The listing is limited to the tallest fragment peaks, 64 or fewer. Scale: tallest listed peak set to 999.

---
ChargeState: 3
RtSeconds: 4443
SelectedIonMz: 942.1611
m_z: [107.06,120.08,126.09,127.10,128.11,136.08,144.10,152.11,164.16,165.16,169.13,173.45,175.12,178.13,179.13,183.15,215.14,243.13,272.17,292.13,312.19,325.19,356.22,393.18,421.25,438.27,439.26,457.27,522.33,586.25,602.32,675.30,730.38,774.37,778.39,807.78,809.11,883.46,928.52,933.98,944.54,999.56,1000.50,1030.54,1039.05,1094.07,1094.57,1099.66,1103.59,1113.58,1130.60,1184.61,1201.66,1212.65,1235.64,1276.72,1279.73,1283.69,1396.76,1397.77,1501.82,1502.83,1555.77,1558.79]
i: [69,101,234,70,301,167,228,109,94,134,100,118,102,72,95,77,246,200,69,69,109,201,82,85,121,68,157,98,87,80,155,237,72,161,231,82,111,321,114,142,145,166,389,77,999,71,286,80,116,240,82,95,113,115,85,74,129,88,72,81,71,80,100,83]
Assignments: y1 +R (175.12) | y2 +P (272.17) | y14 (1555.77) | y14++ (778.39) | y16++ +PI (883.46) | y17++ +T (933.98) | y19++ +PI (1039.05) | y21++ +YQ (1184.61) | b2 +EI (243.13) | b3 +L (356.22) | b4 +T (457.27) | y19-NH3++ (1030.54) | y20-H2O++ (1094.07) | y20-NH3++ (1094.57) | b4-H2O (439.26) | b5-H2O (602.32) | b6-H2O (730.38) | a2 (215.14) | int. YQ (292.13) | int. PIT (312.19) | int. IPN (325.19) | int. TYQ (393.18) | int. PITPI (522.33) | imm(F) (120.08) | imm(Y) (136.08)
Sequences that fit:
* EILTYQPITPIPNAHTSVEGIFMPR 90%
Calculated mass: 2823.4629 Da
Mass error: -0.5 ppm
Matched intensity: 47%
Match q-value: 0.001

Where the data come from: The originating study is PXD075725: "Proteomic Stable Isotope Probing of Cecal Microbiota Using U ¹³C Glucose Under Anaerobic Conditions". The sample: organism: mouse cecal microbiota; treatment: 100% U-13C glucose labelling; medium: deoxygenated M9 medium with 0.3 g/L sodium thioglycolate; setting: anaerobic incubation. For digestion, trypsin was used. These are HCD spectra acquired on Orbitrap Fusion Lumos.